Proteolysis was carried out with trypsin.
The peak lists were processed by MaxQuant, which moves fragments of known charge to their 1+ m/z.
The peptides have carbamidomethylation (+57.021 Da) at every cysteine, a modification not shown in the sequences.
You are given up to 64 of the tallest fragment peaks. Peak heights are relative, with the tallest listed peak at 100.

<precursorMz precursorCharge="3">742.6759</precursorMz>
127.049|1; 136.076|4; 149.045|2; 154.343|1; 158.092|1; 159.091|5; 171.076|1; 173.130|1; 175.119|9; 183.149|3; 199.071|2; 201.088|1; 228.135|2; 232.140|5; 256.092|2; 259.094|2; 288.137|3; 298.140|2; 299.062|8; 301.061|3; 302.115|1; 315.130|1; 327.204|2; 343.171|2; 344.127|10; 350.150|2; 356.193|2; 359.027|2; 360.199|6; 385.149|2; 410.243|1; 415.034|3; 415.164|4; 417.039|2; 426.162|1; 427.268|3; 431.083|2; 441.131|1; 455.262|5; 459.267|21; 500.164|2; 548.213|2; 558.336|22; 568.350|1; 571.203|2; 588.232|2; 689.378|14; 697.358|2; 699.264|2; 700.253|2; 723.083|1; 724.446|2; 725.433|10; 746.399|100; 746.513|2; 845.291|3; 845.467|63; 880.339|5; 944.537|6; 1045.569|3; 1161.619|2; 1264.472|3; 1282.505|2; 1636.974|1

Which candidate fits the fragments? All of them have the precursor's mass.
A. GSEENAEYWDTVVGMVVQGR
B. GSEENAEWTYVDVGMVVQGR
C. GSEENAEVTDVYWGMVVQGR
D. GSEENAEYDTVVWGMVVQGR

Choice A (GSEENAEYWDTVVGMVVQGR).

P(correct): 0.99
Peak annotations: y1 175.12, y2 232.14, y3 360.20, y4 459.27, y5 558.34, y6 689.38, y7 746.40, y8 845.47, y9 944.54, b6 588.23, b8 880.34, y1-NH3 158.09, y3-NH3 343.17, b2-H2O 127.05, b3-H2O 256.09, b5-NH3 500.16, b6-NH3 571.20, b7-H2O 699.26, b11-H2O 1264.47, int AE 201.09, int VQ 228.14, int EE 259.09, int VGM 288.14, int WD 302.12, int ENA 315.13, int VVQ 327.20, int YW 350.15, Y immonium 136.08, W immonium 159.09